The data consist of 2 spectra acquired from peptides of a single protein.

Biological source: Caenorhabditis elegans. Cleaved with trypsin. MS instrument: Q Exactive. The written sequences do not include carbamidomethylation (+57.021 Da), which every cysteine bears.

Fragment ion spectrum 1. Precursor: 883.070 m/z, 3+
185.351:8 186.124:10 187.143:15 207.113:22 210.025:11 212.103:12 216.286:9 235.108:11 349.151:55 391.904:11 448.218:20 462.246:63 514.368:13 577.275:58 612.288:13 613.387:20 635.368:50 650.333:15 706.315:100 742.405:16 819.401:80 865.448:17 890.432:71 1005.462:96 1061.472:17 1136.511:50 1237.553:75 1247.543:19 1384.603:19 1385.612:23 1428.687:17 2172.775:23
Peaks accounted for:
y(3) +TWR: 462.246
y(4) +D: 577.275
y(5) +E: 706.315
y(6) +L: 819.401
y(7) +A: 890.432
y(8) +D: 1005.462
y(9) +M: 1136.511
y(10) +T: 1237.553
b(2) +SF: 235.108
b(3) +N: 349.151
b(4) +V: 448.218
a(2): 207.113
int. PN: 212.103
Peptide: SFNVGPNPYTWFTMDALEDTWR
Confidence in the match: high
Other contenders: none close

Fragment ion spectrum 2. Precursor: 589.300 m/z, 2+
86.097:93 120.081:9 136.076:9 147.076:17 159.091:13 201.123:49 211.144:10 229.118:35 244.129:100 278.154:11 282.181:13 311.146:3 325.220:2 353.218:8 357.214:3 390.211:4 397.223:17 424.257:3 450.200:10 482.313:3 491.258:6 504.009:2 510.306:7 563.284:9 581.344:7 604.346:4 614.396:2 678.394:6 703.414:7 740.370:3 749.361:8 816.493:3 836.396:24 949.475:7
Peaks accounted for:
y(2) +MK: 278.154
y(4) +GD: 450.200
y(5) +I: 563.284
y(6) +W: 749.361
y(7) +S: 836.396
y(8) +I: 949.475
b(2) +DL: 229.118
a(2): 201.123
imm(L/I): 86.097
imm(W): 159.091
Peptide: DLISWIGDMK
Confidence in the match: high
Other contenders: none close

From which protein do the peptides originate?
Spectrin alpha chain (spc-1, Q21408).